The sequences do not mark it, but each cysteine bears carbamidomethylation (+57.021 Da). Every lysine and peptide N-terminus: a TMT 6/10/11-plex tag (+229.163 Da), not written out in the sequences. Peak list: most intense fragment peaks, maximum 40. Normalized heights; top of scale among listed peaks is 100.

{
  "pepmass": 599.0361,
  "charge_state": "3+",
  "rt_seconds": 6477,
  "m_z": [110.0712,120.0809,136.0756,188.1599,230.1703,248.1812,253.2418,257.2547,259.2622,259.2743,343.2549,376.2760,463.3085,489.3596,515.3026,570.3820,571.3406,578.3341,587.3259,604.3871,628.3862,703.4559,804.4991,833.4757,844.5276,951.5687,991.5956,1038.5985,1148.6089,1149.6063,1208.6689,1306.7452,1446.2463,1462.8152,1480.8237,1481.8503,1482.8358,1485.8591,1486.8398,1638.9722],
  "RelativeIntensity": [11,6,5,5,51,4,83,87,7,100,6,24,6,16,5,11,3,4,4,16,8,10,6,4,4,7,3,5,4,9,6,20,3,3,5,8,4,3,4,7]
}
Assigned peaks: 120.08 -> immonium F | 230.17 -> cleaved tag | 376.28 -> y1 | 489.36 -> y2 | 604.39 -> y3 | 703.46 -> y4 | 804.50 -> y5 | 844.53 -> b3 | 951.57 -> y6 | 991.60 -> b4 | 1208.67 -> y8 | 1306.75 -> b7
What it could be:
#1 KQEFTVDIK (0.99)
Molecular formula: C74[13C]12H142N15[15N]3O22 | Precursor error: +0.3 ppm | Share of listed intensity explained: 29% | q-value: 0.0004 | From protein: Calponin-homology (CH) domain-containing protein (MGAL_10B092334B, A0A8B6CEG0) | Protein positions: 1504-1512 | Species: Mytilus galloprovincialis

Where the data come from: The sample derives from Mytilus galloprovincialis. Recorded for this sample: run type: fraction series; material: gills; mixed conditions: control, solvent control (acetone) and TDCPP 10 µg/L at 7 and 28 days; extract: high pH reversed-phase peptide fraction; fraction: fraction 5. Cleaved with trypsin. Measured on LTQ Orbitrap Elite.